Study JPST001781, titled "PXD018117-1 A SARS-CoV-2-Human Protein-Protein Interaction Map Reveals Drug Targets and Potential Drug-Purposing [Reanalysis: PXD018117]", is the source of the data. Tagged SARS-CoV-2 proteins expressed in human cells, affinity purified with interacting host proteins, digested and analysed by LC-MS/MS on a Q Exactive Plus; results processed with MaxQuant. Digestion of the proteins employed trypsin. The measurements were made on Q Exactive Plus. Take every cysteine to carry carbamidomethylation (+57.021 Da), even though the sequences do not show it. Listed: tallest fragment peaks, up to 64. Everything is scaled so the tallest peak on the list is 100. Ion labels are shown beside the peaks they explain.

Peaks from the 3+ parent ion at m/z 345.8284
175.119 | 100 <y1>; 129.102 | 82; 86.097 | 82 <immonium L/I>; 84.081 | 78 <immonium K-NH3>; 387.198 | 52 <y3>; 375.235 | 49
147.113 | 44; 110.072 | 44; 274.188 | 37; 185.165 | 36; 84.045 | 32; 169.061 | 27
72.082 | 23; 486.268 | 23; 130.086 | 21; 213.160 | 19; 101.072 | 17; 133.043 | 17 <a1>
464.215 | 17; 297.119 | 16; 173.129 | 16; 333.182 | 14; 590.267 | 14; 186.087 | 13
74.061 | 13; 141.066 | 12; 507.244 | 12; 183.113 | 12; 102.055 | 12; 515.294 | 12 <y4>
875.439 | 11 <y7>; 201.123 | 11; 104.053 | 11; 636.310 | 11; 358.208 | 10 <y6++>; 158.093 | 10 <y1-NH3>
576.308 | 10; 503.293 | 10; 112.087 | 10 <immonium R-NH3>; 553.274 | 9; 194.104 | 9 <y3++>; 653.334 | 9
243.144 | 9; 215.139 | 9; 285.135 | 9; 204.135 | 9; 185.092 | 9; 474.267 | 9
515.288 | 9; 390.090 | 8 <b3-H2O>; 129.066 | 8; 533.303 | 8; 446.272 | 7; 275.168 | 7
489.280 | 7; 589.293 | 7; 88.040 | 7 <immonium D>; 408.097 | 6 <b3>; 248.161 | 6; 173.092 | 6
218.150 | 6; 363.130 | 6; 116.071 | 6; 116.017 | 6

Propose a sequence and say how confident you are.
CCSIKPDR
Confidence: almost certain, 99%

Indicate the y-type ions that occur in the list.
y1, y3, y4, y6 and y7.